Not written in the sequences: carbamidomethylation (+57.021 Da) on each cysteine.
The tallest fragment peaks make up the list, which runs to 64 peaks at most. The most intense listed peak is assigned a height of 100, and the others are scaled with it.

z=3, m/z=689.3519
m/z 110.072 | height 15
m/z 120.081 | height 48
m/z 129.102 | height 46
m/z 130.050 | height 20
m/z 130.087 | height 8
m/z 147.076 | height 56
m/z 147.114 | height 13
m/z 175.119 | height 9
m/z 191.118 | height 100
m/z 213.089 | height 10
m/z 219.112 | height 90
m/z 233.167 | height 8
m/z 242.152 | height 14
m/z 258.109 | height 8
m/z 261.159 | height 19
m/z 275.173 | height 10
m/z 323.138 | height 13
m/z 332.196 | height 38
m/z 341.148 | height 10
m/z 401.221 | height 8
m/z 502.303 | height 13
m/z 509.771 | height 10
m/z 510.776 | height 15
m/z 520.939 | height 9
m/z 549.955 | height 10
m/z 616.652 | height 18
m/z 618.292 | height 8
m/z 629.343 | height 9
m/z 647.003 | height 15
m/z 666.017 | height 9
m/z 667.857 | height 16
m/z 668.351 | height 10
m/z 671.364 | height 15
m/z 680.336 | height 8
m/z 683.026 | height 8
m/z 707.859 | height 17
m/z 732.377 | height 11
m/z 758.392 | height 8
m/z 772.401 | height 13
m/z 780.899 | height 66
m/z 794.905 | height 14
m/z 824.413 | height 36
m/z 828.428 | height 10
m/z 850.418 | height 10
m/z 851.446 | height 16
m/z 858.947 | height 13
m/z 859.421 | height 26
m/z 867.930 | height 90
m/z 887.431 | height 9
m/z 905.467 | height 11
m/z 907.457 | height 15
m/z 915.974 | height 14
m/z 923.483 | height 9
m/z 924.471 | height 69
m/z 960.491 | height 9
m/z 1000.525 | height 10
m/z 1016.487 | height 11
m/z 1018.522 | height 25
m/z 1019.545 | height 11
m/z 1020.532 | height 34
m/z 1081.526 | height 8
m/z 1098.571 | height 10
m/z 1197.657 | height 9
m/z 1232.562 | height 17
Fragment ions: y1 147.076; y2 275.173; y6 618.292; y8 828.428; y10 1098.571; y11 1197.657; y12²⁺ 667.857; y13²⁺ 732.377; y14²⁺ 780.899; y15²⁺ 824.413; y17²⁺ 924.471; y17³⁺ 616.652; b2 219.112; b3 332.196; b12²⁺ 668.351; b16²⁺ 867.930; b18²⁺ 960.491; y1-NH3 130.050; y10-NH3 1081.526; y17-NH3²⁺ 915.974; b4-H2O 401.221; b16-NH3²⁺ 859.421; b17-H2O²⁺ 887.431; a2 191.118; internal FL-CO 233.167; internal FL 261.159; Imm-H 110.072; Imm-F 120.081
Matches:
1. AFLSSPEHVNRPINGN(+0.98)GKQ, probability 0.80
2. AFLSSPEHVNRPIN(+0.98)GNGKQ, probability 0.15
The fragments leave the site open.
Precursor neutral mass: 2065.034 Da

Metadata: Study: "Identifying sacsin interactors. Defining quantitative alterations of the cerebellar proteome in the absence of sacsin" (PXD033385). Species listed for the study: Homo sapiens and Mus musculus. The sample: strain: C57BL/6; material: cerebellum; genotype: wild type; extract: whole tissue lysate (8 M urea); method: Orbitrap Exploris 480. The protease here was trypsin. Fragmentation by HCD.